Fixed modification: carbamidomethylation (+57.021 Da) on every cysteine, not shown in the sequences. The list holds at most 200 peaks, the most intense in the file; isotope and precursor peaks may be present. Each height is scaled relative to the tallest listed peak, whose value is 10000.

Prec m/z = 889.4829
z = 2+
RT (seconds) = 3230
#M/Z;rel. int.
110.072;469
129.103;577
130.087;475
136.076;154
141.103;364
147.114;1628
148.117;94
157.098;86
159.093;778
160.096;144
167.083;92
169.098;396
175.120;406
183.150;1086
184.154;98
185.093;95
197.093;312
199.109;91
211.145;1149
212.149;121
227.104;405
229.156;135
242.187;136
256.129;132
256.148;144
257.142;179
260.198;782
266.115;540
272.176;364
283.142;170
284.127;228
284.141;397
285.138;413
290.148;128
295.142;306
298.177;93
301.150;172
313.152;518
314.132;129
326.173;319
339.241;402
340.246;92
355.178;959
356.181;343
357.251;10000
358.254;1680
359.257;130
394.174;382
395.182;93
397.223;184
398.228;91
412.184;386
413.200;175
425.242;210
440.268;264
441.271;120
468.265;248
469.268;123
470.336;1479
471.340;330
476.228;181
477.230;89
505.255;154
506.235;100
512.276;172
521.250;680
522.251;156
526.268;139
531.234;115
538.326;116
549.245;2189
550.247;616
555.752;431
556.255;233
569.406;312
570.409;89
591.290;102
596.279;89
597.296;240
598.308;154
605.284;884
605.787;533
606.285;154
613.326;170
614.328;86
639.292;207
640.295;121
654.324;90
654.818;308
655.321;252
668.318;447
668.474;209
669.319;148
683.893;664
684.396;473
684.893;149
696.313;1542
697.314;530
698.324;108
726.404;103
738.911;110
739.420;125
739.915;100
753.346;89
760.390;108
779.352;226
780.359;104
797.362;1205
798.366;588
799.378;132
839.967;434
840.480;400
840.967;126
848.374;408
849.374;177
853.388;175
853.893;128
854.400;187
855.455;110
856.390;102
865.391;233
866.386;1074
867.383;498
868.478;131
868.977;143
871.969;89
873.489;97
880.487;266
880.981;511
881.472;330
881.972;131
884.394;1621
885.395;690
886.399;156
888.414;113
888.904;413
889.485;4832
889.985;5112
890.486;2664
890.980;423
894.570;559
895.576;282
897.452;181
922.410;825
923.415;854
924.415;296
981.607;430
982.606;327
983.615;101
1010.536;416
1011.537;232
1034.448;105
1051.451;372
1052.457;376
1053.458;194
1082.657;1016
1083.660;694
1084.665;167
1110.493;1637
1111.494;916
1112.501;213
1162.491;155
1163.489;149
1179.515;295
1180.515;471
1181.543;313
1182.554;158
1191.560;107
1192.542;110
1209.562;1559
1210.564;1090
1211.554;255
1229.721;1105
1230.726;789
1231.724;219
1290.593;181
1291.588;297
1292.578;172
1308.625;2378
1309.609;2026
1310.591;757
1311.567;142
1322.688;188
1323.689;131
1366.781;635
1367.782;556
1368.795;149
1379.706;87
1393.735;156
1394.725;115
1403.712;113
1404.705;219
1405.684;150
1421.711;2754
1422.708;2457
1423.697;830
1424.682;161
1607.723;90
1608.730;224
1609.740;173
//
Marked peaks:
mz,ion
110.072,immonium H
129.103,y1-H2O
130.087,y1-NH3
147.114,y1
148.117,y1 iso1
157.098,internal-PS-CO
167.083,internal-PS-H2O
169.098,a2
183.150,internal-IP-CO
184.154,internal-IP-CO iso1
185.093,internal-PS
197.093,b2
199.109,internal-PE-CO
211.145,internal-IP
212.149,internal-IP iso1
227.104,internal-PE
242.187,y2-H2O
256.129,a3
257.142,internal-HF-CO
260.198,y2
266.115,b3-H2O
284.127,b3
285.138,internal-HF
295.142,internal-PSQ-H2O
313.152,internal-PSQ
326.173,internal-PEV
339.241,y3-H2O
340.246,y3-H2O iso1
357.251,y3
358.254,y3 iso1
359.257,y3 iso2
394.174,b4-H2O
412.184,b4
425.242,internal-PEVV
441.271,internal-EVVI
470.336,y4
471.340,y4 iso1
521.250,a5
522.251,a5 iso1
531.234,b5-H2O
538.326,internal-PEVVI
549.245,b5
550.247,b5 iso1
555.752,b10++
556.255,b10++ iso1
569.406,y5
570.409,y5 iso1
596.279,b11-H2O++
605.284,b11++
605.787,b11++ iso1
606.285,b11++ iso2
654.818,b12++
655.321,b12++ iso1
668.318,a6
668.474,y6
669.319,a6 iso1
683.893,y12++
684.396,y12++ iso1
684.893,y12++ iso2
696.313,b6
697.314,b6 iso1
698.324,b6 iso2
738.911,y13-H2O++
779.352,b7-H2O
780.359,b7-H2O iso1
797.362,b7
798.366,b7 iso1
839.967,y15++
866.386,b8-H2O
867.383,b8-H2O iso1
884.394,b8
885.395,b8 iso1
886.399,b8 iso2
889.485,p++
889.985,p++ iso1
890.486,p++ iso2
890.980,p++ iso3
894.570,y8
895.576,y8 iso1
981.607,y9
982.606,y9 iso1
983.615,y9 iso2
1082.657,y10
1083.660,y10 iso1
1084.665,y10 iso2
1110.493,b10
1111.494,b10 iso1
1112.501,b10 iso2
1191.560,b11-H2O
1192.542,b11-NH3
1209.562,b11
1210.564,b11 iso1
1229.721,y11
1230.726,y11 iso1
1231.724,y11 iso2
1308.625,b12
1366.781,y12
1367.782,y12 iso1
1368.795,y12 iso2
1403.712,b13-H2O
1421.711,b13
1422.708,b13 iso1
Putative peptide: [Acetyl]-GPSQHFTSPEVVIPLK
ID confidence: 99%
Theoretical neutral mass: 1776.9410 Da
Precursor mass error: +5.7 ppm
Backbone bonds with an ion: 14 of 15
Organism: Homo sapiens
Residues whose order the peaks leave open: P9-E10

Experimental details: Source species: Homo sapiens. The spectra were recorded with HCD fragmentation.